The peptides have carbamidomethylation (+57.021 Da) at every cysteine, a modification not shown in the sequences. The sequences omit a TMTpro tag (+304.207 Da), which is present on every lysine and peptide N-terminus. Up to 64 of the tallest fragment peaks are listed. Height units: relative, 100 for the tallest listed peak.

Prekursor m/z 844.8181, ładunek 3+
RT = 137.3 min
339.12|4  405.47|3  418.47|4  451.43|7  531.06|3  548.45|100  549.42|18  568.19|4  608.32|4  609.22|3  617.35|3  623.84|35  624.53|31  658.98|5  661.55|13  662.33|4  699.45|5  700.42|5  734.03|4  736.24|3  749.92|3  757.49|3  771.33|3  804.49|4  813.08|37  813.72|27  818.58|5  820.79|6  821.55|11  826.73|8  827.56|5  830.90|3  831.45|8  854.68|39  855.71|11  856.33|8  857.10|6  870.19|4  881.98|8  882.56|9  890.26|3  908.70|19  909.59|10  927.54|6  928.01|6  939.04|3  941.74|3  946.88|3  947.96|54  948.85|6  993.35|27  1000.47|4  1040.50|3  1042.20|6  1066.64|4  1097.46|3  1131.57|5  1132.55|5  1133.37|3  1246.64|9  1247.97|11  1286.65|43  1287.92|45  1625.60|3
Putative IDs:
  IID[-18.0106]LIPDGYPQISCLPK, 70%
  IIDLIPD[-18.0106]GYPQISCLPK, 15%
  something else, 15%
The peaks do not settle the modification site.
From protein: Sodium/potassium-transporting ATPase subunit beta-3 (Atp1b3, P97370)
Location: 178-194
Fragment ions (first sequence): 418.47 -> b1; 451.43 -> y1; 548.45 -> y2; 549.42 -> y2 M+1; 623.84 -> y8 2+; 661.55 -> y3; 734.03 -> y10 2+; 813.08 -> b12 2+; 821.55 -> y4; 826.73 -> a5; 854.68 -> b5; 855.71 -> b5 M+1; 856.33 -> b13 2+; 908.70 -> y5; 909.59 -> y5 M+1; 927.54 -> b14-H2O 2+; 993.35 -> b15 2+; 1066.64 -> b7; 1246.64 -> y8; 1286.65 -> b9

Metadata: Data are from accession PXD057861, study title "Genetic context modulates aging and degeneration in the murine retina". Taxonomy: Mus musculus. Recorded for this sample: material: retina; mixed conditions: nine mouse strains at 4, 12 and 18 months, both sexes, plus pooled carrier channel. Digest: trypsin. These are CID spectra acquired on Orbitrap Eclipse. Fragments were measured at unit resolution, so match them within 0.5 m/z.